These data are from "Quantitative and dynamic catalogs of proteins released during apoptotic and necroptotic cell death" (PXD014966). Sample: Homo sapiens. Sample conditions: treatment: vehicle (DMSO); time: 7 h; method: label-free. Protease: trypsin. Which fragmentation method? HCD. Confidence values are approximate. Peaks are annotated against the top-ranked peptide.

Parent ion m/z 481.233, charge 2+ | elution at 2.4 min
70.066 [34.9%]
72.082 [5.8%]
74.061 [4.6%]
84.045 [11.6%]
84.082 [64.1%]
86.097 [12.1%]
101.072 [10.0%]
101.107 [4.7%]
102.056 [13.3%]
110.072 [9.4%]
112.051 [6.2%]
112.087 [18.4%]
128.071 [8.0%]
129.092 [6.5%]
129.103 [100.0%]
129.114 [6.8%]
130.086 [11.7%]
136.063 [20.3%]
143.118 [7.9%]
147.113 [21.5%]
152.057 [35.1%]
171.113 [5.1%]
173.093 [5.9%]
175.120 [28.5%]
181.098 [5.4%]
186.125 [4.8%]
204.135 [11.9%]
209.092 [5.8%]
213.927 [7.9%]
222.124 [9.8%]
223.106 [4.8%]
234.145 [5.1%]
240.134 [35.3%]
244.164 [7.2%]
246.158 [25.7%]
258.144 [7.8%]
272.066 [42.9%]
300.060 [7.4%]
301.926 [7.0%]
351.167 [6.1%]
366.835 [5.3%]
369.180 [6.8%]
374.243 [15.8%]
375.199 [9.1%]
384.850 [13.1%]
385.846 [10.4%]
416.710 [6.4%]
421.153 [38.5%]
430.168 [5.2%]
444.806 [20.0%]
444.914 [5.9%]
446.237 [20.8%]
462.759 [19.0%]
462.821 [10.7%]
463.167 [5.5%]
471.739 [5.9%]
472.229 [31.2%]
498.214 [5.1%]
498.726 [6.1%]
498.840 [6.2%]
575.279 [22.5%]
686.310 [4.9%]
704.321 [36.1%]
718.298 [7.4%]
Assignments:
- y1 +R, 175.120
- y2 +A, 246.158
- y3 +E, 375.199
- y4 +A, 446.237
- y5 +E, 575.279
- y6 +E, 704.321
- y7(2+) +K, 416.710
- b2 +EK, 258.144
- y6-18, 686.310
- b2-18, 240.134
- b3-18, 369.180
- b4-18, 498.214
- a1, 102.056
- prec-18(2+), 472.229
- imm. E-18, 84.045
- imm. K-17, 84.082
- imm. K, 101.107
- imm. R-17, 112.087
- imm. R, 129.114
Proposed peptide: EKEEAEAR
Chance of being right: 0.99
Elemental formula: C38H64N12O17; Calculated mass: 960.4512 Da; Intensity explained: 37%; From protein: DnaJ homolog subfamily C member 2 (DNAJC2, Q99543); Residues: 425-432; Species: Homo sapiens; Neutral mass: 960.451 Da; Residues the ladder does not order: none